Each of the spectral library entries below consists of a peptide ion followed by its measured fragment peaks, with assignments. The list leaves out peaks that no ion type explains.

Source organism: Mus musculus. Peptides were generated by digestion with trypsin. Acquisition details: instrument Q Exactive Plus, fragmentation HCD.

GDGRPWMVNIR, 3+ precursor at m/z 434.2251
104.054  39 "immonium M", 145.061  19 "a2", 159.092  18 "immonium W", 175.119  68 "y1", 288.204  18 "y2", 402.247  58 "y3", 501.316  100 "y4", 564.811  79 "y9++",
632.356  34 "y5", 800.351  16 "b7", 915.498  16 "y7"
Estimated confidence: 99%

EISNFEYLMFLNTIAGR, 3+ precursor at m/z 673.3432
175.119  54 "y1", 215.139  86 "a2", 243.134  29 "b2", 303.178  64 "y3", 416.261  47 "y4", 517.312  41 "y5", 631.352  100 "y6", 720.312  31 "b6",
744.428  70 "y7", 891.504  83 "y8", 1022.549  30 "y9"
Estimated confidence: 99%

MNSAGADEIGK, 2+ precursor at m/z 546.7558
84.045  6 "immonium E-H2O", 84.082  13 "immonium K-NH3", 86.097  18 "immonium L/I", 104.054  100 "immonium M", 129.103  25 "y1-H2O", 130.087  9 "y1-NH3", 131.082  22 "int(SA-CO)", 147.113  15 "y1",
159.077  14 "int(SA)", 202.083  7 "int(NS)", 204.135  24 "y2", 229.065  18 "b2-NH3", 246.091  39 "b2", 315.111  11 "b3-H2O", 316.097  5 "b3-NH3", 317.219  18 "y3",
333.124  10 "b3", 373.136  5 "int(GADE)", 446.261  9 "y4", 561.292  8 "y5", 632.324  9 "y6", 689.348  51 "y7", 760.382  20 "y8", 847.417  46 "y9",
944.435  5 "y10-NH3", 961.458  14 "y10"
Estimated confidence: 99%

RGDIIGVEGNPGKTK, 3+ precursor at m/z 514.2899
129.103  98 "y1-H2O", 130.087  23 "y1-NH3", 147.113  30 "y1", 157.098  14 "int(GV)", 248.161  9 "y2", 265.669  17 "y5++", 283.176  21 "int(PGK)", 306.677  9 "b6++",
329.156  24 "b3", 406.715  11 "y8-H2O++", 442.243  66 "b4", 530.333  47 "y5", 555.329  23 "b5", 584.355  8 "a6", 612.349  100 "b6", 683.421  12 "a7",
701.401  27 "y7", 711.416  38 "b7", 812.433  14 "y8-H2O", 813.420  10 "y8-NH3", 830.438  28 "y8", 840.457  10 "b8", 897.479  10 "b9", 986.532  16 "y10",
1011.529  9 "b10"
Estimated confidence: 99%